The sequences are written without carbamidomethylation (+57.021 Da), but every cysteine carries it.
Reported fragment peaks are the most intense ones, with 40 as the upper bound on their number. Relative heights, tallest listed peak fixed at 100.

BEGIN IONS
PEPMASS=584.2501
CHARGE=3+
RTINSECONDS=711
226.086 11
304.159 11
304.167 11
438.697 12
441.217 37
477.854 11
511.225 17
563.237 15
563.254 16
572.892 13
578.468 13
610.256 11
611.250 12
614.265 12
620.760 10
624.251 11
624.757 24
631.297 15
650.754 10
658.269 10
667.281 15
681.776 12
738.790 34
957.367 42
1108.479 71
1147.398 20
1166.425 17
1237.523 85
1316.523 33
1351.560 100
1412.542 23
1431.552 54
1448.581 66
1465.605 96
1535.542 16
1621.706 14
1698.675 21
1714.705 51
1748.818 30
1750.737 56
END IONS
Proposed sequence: EGVNNESFNEW(kyn)HER, fairly high
Modified residues: oxidation to kynurenine on W11 | Elemental formula: C73H103N23O28 | Calculated monoisotopic mass: 1749.7343 Da | Matched intensity: 53% | Bond coverage: 9 of 13 | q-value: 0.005 | Species: Akkermansia muciniphila | Residues whose order the peaks leave open: G2-V3, F8-E10, E13-R14
Fragment matches: 304.16 = y2; 441.22 = y3; 631.30 = y4; 511.23 = y7^2+; 1108.48 = y8; 1237.52 = y9; 1351.56 = y10; 1465.61 = y11; 1621.71 = y13; 614.27 = y4-NH3; 610.26 = y9-H2O^2+; 667.28 = y10-H2O^2+; 1448.58 = y11-NH3; 1750.74 = parent

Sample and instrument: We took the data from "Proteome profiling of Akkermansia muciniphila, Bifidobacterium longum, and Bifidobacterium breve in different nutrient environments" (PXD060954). Organism of origin: Akkermansia muciniphila ATCC BAA-835. Sample details: strain: ATCC BAA-835; treatment: monoculture; medium: BHI base medium; material: cell pellet; time: 24 h. Proteins were proteolysed with trypsin. Instrument: timsTOF Pro.